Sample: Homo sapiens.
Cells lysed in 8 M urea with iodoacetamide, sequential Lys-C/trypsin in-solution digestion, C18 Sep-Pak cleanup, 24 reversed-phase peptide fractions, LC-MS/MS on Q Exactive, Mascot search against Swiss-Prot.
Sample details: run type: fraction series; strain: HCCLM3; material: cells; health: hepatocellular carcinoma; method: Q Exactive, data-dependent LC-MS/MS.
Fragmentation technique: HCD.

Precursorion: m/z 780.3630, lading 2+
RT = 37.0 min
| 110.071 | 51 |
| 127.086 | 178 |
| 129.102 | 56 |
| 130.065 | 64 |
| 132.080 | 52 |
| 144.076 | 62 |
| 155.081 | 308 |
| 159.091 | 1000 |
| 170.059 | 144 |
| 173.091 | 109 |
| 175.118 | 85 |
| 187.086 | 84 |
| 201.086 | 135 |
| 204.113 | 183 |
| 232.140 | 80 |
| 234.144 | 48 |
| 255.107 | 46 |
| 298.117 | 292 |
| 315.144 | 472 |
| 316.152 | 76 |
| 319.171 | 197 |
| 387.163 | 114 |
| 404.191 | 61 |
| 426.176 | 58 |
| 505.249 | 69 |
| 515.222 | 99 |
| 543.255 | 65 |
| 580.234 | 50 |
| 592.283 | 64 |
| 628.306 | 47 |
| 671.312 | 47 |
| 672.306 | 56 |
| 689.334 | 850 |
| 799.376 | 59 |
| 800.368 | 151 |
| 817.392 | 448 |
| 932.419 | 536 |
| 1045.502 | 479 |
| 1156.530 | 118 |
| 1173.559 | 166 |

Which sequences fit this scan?
AEWQLDQPSWSGR
Posterior probability: 99%

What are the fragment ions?
immonium W at 159.091, a2 at 173.091, y1 at 175.118, b2 at 201.086, y2 at 232.140, WQ internal at 315.144, y3 at 319.171, b3 at 387.163, y4 at 505.249, b4 at 515.222, WQLD internal at 543.255, y5 at 592.283, b5 at 628.306, y11-18^2+ at 671.312, y6-17 at 672.306, y6 at 689.334, y7-18 at 799.376, y7-17 at 800.368, y7 at 817.392, y8 at 932.419, y9 at 1045.502, y10-17 at 1156.530, y10 at 1173.559

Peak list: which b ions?
b2, b3, b4 and b5.

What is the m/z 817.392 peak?
Ion: y7. m/z: 817.392. Corresponds to the last 7 residues (QPSWSGR), charge 1+.

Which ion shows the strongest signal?
m/z 159.091 represents immonium W, namely the immonium ion of tryptophan.

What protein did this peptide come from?
Adaptin ear-binding coat-associated protein 2 (NECAP2, Q9NVZ3), residues 33 to 45.